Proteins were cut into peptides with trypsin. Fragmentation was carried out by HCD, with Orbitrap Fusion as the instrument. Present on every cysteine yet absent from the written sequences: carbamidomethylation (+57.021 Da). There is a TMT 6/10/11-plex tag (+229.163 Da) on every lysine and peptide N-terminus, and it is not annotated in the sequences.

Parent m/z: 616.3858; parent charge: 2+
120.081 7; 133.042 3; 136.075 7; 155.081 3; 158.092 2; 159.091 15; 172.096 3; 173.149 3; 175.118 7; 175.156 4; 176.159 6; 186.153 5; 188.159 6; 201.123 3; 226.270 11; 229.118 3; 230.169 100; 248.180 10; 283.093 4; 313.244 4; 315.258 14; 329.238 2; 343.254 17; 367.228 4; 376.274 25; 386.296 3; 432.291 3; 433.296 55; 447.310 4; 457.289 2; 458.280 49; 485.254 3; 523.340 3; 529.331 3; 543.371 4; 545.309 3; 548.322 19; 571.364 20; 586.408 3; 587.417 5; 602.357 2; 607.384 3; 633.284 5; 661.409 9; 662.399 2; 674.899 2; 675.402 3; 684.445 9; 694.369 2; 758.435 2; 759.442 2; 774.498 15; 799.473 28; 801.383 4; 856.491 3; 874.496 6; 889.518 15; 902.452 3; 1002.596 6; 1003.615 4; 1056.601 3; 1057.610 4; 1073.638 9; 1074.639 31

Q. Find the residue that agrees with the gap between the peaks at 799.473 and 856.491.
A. Spacing 57.018 -> glycine (G), residue mass 57.021.

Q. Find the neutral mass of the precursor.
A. 1230.757 Da. Working: subtract the proton mass 1.00728 from the m/z, then multiply by 2.

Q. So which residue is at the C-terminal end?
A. K (lysine).

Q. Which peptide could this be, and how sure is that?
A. IDLIDGK (98%)

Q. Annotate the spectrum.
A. 230.169 intact tag, 433.296 y2, 458.280 b2, 799.473 b5, 376.274 y1, 571.364 b3, 548.322 y3, 343.254 b1, 889.518 y6, 315.258 a1, 684.445 b4, 661.409 y4, 543.371 a3, 607.384 precursor-H2O^2, 856.491 b6, 201.123 internal DL-CO, 229.118 internal DL

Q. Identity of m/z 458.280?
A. m/z 458.280 = b2; the first 2 residues (ID), charge 1+.

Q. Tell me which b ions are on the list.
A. b1, b2, b3, b4, b5 and b6.

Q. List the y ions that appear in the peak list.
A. y1, y2, y3, y4 and y6.

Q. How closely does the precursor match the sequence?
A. theoretical_mz=616.3867; error=-1.5 ppm.